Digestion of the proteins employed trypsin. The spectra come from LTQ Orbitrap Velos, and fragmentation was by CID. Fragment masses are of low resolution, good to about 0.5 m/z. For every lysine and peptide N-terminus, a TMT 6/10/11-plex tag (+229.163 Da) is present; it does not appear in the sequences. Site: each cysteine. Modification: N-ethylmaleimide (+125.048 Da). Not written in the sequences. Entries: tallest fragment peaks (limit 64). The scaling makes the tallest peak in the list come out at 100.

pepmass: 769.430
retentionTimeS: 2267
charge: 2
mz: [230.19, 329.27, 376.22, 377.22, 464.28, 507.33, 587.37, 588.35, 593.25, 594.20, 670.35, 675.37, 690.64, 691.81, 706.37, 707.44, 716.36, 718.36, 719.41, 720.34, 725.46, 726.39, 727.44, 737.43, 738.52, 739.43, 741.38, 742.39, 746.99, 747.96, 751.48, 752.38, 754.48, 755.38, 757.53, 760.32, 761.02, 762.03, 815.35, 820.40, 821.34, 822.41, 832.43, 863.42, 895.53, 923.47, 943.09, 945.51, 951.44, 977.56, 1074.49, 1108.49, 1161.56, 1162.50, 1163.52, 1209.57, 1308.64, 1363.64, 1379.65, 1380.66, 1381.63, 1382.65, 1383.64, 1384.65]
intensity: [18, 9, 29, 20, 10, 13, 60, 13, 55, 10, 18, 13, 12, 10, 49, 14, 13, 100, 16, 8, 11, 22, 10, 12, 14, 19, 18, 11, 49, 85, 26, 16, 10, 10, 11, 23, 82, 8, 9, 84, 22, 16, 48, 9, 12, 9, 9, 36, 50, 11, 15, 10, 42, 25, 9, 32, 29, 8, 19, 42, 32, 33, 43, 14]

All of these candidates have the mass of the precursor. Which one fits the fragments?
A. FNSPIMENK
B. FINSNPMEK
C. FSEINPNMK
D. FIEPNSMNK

The answer is C, FSEINPNMK.

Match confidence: 99%
Ion assignments: y4 at 718.36; b5 at 820.40; b3 at 593.25; b4 at 706.37; y5 at 832.43; y8 at 1161.56; y6 at 945.51; y1 at 376.22; precursor-18^2 at 760.32; b5 13C at 821.34; b1 at 377.22; y4 13C at 719.41; y7 at 1074.49; b4 13C at 707.44; y2 at 507.33; b3 13C at 594.20; b2 at 464.28; y5-17 at 815.35